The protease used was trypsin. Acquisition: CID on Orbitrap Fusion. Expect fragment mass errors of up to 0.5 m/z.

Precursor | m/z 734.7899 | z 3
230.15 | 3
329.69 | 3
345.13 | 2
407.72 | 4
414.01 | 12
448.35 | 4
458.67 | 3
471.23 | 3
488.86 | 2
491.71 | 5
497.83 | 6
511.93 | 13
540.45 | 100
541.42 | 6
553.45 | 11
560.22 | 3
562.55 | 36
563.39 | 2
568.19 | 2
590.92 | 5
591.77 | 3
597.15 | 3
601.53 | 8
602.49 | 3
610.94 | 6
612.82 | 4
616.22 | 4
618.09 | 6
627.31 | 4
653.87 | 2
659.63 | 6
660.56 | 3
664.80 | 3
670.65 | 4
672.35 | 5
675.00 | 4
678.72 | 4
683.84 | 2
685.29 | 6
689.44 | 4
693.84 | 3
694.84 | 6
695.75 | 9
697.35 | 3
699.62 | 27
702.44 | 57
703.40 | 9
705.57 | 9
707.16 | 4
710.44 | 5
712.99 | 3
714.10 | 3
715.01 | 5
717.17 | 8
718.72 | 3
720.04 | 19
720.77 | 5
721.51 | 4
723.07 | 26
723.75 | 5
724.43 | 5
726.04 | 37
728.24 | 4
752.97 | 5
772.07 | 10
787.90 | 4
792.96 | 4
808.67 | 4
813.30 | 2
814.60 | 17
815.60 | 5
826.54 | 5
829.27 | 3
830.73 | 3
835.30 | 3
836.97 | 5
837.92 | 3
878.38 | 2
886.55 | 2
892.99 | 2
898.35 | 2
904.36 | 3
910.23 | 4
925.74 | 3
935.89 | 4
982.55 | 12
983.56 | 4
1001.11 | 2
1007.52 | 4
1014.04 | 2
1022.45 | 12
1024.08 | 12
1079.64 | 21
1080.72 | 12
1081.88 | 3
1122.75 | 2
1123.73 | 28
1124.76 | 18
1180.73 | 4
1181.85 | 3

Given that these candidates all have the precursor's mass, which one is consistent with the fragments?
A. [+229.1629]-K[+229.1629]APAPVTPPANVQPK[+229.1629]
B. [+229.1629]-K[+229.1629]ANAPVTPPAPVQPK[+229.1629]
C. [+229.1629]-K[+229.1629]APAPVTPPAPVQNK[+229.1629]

[+229.1629]-K[+229.1629]APAPVTPPAPVQNK[+229.1629], labeled C. Matched b and y ions stand at 21 for A, 6 for B and 23 for C.

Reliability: confident, 99%
Fragment assignments: y(8)^2 at 540.45, b(7)^2 at 562.55, b(7) at 1123.73, y(8) at 1079.64, b(7) 13C at 1124.76, y(5) at 814.60, b(6)^2 at 511.93, y(8) 13C at 1080.72, b(4)^2 at 414.01, y(7) at 982.55, b(6) at 1022.45, b(7)-H2O^2 at 553.45, y(5) 13C at 815.60, b(4) at 826.54, y(7) 13C at 983.56, y(9) at 1180.73, y(9) 13C at 1181.85